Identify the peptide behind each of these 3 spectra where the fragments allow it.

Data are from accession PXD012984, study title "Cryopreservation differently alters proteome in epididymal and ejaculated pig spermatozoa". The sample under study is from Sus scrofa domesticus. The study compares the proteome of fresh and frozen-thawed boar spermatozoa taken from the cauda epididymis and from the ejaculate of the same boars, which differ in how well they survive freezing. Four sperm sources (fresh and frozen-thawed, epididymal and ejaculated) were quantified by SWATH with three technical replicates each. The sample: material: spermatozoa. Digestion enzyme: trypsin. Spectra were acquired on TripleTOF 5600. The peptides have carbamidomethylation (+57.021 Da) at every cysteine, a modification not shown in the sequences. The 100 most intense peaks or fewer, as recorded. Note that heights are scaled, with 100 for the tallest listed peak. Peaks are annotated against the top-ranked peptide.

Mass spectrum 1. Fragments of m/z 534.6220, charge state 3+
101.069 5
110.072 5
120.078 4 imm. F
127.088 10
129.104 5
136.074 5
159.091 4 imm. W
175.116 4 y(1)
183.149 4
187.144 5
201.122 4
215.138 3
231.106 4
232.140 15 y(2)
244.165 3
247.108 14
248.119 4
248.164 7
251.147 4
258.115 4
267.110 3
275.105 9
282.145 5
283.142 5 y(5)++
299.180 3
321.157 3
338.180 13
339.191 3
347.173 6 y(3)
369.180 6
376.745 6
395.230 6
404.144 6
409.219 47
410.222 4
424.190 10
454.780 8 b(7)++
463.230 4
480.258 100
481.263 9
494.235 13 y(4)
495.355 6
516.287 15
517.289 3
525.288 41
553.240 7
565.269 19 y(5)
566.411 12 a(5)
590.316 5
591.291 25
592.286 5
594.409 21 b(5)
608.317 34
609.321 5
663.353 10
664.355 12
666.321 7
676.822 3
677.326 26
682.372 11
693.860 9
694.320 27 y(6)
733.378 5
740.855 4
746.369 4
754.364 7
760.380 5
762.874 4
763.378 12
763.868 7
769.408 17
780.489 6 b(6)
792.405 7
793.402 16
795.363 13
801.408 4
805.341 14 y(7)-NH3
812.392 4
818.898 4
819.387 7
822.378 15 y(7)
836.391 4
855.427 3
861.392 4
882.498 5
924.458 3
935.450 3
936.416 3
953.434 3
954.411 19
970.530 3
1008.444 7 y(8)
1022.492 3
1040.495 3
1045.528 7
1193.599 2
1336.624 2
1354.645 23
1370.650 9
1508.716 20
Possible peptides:
1. KRPIVWQEAFDGR, 99%
Modified residues: none | Calculated monoisotopic mass: 1600.8474 Da | Share of listed intensity explained: 19% | Bond coverage: 8 of 12

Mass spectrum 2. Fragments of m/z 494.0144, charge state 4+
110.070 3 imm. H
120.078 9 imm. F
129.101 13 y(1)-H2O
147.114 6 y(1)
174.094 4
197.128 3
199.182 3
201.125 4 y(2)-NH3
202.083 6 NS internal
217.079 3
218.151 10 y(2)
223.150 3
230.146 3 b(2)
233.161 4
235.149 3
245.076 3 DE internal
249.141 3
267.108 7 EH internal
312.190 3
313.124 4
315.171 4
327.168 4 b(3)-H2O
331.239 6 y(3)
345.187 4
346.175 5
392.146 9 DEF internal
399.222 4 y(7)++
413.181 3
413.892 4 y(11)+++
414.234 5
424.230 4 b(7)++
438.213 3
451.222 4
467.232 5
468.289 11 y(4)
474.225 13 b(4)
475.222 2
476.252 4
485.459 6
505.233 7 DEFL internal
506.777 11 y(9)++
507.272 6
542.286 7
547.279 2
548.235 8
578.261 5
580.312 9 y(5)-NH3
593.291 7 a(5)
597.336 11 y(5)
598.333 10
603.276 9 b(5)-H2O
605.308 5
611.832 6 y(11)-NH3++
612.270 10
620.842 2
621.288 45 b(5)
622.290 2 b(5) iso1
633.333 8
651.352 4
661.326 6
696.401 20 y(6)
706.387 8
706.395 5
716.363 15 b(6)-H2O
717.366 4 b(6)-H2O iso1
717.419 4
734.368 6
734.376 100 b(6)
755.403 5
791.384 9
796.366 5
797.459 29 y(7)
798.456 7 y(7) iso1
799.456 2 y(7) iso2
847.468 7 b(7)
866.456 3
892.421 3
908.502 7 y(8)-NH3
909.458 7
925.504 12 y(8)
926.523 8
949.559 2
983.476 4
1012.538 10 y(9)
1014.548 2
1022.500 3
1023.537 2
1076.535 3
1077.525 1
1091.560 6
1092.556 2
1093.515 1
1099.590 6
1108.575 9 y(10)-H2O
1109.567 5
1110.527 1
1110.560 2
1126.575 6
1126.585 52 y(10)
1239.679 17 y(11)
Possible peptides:
1. TKDEFLINSQTVEHIAK, 99%
Modified residues: none | Calculated monoisotopic mass: 1972.0266 Da | Share of listed intensity explained: 66% | Bond coverage: 14 of 16

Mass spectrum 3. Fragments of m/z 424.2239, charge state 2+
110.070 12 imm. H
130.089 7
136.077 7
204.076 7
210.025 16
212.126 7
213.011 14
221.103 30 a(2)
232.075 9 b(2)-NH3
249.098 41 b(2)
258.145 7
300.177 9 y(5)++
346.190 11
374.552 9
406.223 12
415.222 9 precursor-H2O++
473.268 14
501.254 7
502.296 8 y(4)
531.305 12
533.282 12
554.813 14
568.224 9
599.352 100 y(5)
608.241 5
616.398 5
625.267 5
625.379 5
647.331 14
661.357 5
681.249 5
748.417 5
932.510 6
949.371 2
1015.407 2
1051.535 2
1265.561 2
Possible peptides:
1. [Gln->pyro-Glu]-QHPDLVR, 70%